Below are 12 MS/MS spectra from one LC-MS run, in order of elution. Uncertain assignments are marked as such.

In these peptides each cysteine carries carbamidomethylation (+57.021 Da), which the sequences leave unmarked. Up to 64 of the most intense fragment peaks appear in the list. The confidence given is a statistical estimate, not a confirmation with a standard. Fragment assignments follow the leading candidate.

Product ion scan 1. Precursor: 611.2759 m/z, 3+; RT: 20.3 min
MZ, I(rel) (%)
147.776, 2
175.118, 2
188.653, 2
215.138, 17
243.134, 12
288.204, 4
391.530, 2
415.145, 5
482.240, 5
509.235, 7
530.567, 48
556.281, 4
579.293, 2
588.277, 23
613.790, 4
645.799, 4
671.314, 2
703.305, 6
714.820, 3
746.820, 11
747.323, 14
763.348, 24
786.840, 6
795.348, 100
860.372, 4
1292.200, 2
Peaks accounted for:
y13++	795.348
y13+++	530.567
y13-CH4SO++	763.348
y9++	588.277
a2	215.138
y12++ 13C	747.323
b2	243.134
y12++	746.820
y11++	703.305
y13-NH3++	786.840
y7++	482.240
PSDD internal	415.145
y9-CH4SO++	556.281
y10-CH4SO++	613.790
y2	288.204
y10++	645.799
y12-CH4SO++	714.820
y1	175.118
Top candidate: IEPSDDPDRM[+15.9949]NEELR (confidence 0.99)
Residues the ladder does not order: I1-E2, P7-D8, R9-E13

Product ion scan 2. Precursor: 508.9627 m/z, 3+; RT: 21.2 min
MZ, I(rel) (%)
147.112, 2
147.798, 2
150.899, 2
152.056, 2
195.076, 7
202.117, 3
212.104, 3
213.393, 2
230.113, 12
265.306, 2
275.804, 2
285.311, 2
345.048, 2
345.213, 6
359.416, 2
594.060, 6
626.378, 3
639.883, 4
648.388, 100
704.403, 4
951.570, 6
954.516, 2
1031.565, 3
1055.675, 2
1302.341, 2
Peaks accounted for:
y12++	648.388
b2	230.113
y3	345.213
y12-NH3++	639.883
a2	202.117
b2-H2O	212.104
y1	147.112
Top candidate: TQPLRPIATTTPTK (confidence 0.60)

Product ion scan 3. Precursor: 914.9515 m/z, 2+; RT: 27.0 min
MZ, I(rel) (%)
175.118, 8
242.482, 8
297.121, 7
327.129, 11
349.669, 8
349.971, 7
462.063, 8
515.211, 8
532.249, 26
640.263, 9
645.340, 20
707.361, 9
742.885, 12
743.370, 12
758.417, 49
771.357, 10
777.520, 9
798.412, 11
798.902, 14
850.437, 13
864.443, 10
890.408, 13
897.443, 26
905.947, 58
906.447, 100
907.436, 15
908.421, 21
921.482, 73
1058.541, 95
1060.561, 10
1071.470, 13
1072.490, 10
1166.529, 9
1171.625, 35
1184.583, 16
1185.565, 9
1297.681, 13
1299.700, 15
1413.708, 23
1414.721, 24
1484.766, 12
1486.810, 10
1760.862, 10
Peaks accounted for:
parent-NH3++	906.447
y8	1058.541
y7	921.482
parent-H2O++	905.947
y6	758.417
y9	1171.625
y4	532.249
y11 13C	1414.721
y11	1413.708
b8	908.421
y5	645.340
b10	1184.583
y10	1299.700
b9	1071.470
b8-H2O	890.408
y14++	850.437
y12	1484.766
a7	743.370
y12++	742.885
b3-H2O	327.129
y13-NH3++	798.412
b7	771.357
b6-H2O	640.263
y11++	707.361
y4-NH3	515.211
y1	175.118
Top candidate: Q[+0.9840]SQANQLHYLINNER (confidence 0.95)
Residues the ladder does not order: S2-Q3, N12-E14

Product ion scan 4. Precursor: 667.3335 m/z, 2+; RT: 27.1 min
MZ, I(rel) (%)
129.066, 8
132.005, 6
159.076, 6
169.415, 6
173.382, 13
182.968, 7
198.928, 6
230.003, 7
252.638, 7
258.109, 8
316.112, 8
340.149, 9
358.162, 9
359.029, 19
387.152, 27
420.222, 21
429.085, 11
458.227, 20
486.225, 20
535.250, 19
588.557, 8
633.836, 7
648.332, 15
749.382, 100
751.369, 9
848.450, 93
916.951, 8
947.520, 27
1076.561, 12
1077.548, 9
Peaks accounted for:
y7	749.382
y8	848.450
y9	947.520
b4	387.152
y4	420.222
b5	486.225
a5	458.227
y5	535.250
y6	648.332
y10	1076.561
EQ[+0.9840]V-H2O internal	340.149
EQ[+0.9840]V internal	358.162
b3	258.109
b2	129.066
Top candidate: AGEQ[+0.9840]VVTLDGSTR (confidence 0.99)
Residues the ladder does not order: A1-G2, G10-R13

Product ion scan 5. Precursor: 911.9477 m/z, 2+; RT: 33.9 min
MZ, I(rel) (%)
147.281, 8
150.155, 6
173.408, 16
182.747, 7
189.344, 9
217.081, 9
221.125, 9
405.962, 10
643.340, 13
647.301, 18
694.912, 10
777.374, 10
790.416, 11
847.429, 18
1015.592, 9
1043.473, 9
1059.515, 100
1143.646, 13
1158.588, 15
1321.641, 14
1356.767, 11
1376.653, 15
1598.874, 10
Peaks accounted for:
y10	1059.515
b6-H2O	647.301
y11	1158.588
y12	1321.641
y6	643.340
y7	790.416
b2	217.081
Top candidate: SQ[+0.9840]IATYVPGN[+0.9840]FPDNVAK (confidence 0.85)
Residues the ladder does not order: S1-Q2, I3-T5, P8-N10, P12-K17

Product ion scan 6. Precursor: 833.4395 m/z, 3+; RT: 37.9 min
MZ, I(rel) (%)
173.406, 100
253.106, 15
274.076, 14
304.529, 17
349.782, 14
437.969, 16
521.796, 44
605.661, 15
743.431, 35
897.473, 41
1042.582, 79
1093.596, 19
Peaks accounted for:
y10	1042.582
y10++	521.796
b9	897.473
y7	743.431
b11	1093.596
Top candidate: EILGEQAGVPVFSEPTTPVEVATK (confidence 0.60)

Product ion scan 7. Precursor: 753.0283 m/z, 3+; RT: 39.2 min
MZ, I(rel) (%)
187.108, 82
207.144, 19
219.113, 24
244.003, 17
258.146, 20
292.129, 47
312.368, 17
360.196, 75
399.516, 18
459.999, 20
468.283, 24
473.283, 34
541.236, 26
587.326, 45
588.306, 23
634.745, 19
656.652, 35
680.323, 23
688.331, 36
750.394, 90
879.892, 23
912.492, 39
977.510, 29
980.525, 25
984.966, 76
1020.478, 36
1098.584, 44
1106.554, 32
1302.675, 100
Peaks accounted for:
y6	750.394
y3	360.196
y5	587.326
y18-NH3++	1020.478
y4	473.283
y9	1106.554
y8	977.510
Top candidate: EAQSYASIDSVQ[+0.9840]NLYNLANR (confidence 0.80); alternatively EAQSYASIDSVQN[+0.9840]LYNLANR (confidence 0.05)

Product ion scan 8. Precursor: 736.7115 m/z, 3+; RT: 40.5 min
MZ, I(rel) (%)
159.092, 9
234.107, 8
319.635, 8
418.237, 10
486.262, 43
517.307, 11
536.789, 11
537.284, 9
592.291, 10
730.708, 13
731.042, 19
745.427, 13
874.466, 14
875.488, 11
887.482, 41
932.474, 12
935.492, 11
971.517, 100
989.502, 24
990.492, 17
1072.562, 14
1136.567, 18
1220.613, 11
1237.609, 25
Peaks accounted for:
y9	971.517
y9++	486.262
b11	1237.609
b9	989.502
parent-NH3+++	731.042
b10	1136.567
y8	874.466
y10	1072.562
y7	745.427
parent-H2O+++	730.708
b8	932.474
y5	517.307
y10++	536.789
y4	418.237
Top candidate: KDEVLEAFGFTPEQ[+0.9840]VVGSVR (confidence 0.90)
Residues the ladder does not order: K1-F8, Q14-V15, G17-R20

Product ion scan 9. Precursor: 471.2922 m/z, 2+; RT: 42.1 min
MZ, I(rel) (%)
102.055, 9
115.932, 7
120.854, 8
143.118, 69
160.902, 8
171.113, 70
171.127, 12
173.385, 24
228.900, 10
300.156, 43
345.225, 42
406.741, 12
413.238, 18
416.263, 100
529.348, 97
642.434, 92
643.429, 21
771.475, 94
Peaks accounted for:
y4	416.263
y5	529.348
y7	771.475
y6	642.434
b2	171.113
a2	143.118
b3	300.156
y3	345.225
b4	413.238
Top candidate: GLQ[+0.9840]LLAGLR (confidence 0.99)
Residues the ladder does not order: G1-L2, G7-R9

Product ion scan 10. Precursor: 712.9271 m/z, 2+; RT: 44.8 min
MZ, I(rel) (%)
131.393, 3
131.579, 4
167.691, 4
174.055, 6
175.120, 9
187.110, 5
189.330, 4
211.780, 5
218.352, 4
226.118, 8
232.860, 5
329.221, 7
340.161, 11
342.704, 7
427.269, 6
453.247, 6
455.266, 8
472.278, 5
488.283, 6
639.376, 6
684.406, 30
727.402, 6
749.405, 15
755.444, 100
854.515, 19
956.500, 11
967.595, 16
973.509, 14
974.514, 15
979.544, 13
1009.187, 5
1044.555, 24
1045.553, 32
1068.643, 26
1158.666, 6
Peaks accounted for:
y7	755.444
y10	1068.643
y8	854.515
y9	967.595
y1	175.120
b3-H2O	226.118
b2	187.110
Top candidate: VSGLTLVPIAELGR (confidence 0.90)
Residues the ladder does not order: V1-S2, G3-L4, P8-G13

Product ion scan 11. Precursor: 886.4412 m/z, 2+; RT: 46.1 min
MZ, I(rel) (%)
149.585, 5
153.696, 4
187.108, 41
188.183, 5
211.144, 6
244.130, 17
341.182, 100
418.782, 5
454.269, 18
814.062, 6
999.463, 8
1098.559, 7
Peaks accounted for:
y4	341.182
y2	187.108
y5	454.269
y3	244.130
b9	999.463
LP internal	211.144
Top candidate: DLQTDPESIVGYLPGPA (confidence 0.90)
Residues the ladder does not order: D1-I9, V10-Y12, P16-A17

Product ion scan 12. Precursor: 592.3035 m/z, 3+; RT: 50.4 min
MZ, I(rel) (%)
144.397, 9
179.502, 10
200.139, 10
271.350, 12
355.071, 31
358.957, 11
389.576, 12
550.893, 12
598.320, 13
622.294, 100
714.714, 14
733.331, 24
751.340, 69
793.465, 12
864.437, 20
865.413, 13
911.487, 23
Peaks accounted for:
y5	622.294
y6	751.340
y6-H2O	733.331
b8	911.487
y7	864.437
b5	598.320
a2	200.139
Top candidate: NLLQELAQ[+0.9840]LEGEFNR (confidence 0.55); alternatively N[+0.9840]LLQELAQLEGEFNR (confidence 0.25)

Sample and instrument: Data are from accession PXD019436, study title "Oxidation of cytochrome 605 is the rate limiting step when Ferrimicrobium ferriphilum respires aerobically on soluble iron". The sample was prepared from Ferrimicrobium acidiphilum DSM 19497. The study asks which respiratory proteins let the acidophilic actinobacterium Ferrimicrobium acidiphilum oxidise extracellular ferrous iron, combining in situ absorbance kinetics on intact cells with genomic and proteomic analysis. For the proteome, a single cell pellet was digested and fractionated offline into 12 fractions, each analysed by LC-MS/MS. Enzymatic digestion was performed using trypsin. Instrument and fragmentation method: Orbitrap Fusion, HCD.